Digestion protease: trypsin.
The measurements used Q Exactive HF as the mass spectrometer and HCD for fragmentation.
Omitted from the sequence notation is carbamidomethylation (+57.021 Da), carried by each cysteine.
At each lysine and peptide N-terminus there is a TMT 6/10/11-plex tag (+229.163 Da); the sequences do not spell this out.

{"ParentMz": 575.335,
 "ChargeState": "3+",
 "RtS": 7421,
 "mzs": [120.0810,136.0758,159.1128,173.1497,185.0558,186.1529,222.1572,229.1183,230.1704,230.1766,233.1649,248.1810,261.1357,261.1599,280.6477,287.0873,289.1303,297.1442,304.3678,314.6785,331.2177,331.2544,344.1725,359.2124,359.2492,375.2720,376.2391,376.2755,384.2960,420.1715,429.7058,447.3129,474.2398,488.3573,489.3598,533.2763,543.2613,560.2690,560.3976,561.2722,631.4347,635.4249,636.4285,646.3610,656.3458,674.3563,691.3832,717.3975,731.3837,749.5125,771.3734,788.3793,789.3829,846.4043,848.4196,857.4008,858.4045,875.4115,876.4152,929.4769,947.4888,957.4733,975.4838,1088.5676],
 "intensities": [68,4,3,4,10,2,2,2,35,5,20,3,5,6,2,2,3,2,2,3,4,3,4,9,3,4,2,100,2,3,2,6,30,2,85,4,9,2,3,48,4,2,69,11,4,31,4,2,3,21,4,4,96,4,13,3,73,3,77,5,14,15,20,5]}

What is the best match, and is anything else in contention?
1) EDSLDSVLFLK | 99%

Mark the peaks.
m/z 376.2755: y1
m/z 489.3598: y2
m/z 636.4285: y3
m/z 749.5125: y4
m/z 359.2124: b1
m/z 474.2398: b2
m/z 561.2722: b3
m/z 674.3563: b4
m/z 789.3829: b5
m/z 876.4152: b6
m/z 975.4838: b7
m/z 1088.5676: b8
m/z 359.2492: y1-17
m/z 543.2613: b3-18
m/z 656.3458: b4-18
m/z 771.3734: b5-18
m/z 858.4045: b6-18
m/z 957.4733: b7-18
m/z 331.2177: a1
m/z 533.2763: a3
m/z 646.3610: a4
m/z 848.4196: a6
m/z 947.4888: a7
m/z 229.1183: internal LD
m/z 233.1649: internal LF-28
m/z 261.1599: internal LF
m/z 120.0810: imm(F)
m/z 230.1704: cleaved tag